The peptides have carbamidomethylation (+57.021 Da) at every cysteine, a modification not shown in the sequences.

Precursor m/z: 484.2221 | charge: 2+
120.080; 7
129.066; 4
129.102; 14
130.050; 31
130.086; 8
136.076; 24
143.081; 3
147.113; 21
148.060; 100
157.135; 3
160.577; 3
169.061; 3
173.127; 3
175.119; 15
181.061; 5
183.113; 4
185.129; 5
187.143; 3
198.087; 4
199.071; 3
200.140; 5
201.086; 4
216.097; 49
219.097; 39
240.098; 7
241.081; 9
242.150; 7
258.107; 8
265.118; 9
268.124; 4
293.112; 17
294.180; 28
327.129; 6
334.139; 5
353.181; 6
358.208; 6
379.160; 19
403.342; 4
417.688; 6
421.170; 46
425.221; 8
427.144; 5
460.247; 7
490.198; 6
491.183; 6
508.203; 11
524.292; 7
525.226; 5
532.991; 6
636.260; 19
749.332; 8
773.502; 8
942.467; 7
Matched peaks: y_1-H2O+ 130.05; imm. Y 136.08; y_1+ 148.06; LA-CO internal 157.14; LA internal 185.13; b_2-H2O+ 198.09; b_2-NH3+ 199.07; y_2-H2O+ 201.09; b_2+ 216.10; y_2+ 219.10; EQ-H2O internal 240.10; QL internal 242.15; EQ internal 258.11; YE-CO internal 265.12; YE internal 293.11; b_3+ 379.16; QYE internal 421.17; b_4+ 508.20; b_5+ 636.26
Rank 1: SQYEQLAE (0.99)
PTMs: none
Molecular formula: C41H62N10O17
Theoretical neutral mass: 966.4294 Da
Error: +0.2 ppm
Cleavages seen: 6 of 7
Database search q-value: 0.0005
Protein: Keratin, type I cytoskeletal 10 (KRT10, P13645)
Residues: 323-330

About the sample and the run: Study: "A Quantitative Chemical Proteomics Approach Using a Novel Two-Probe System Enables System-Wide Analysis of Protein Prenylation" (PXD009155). Species in the dataset: Homo sapiens and Mus musculus. The proteins had been digested by trypsin. Acquisition instrument: Q Exactive.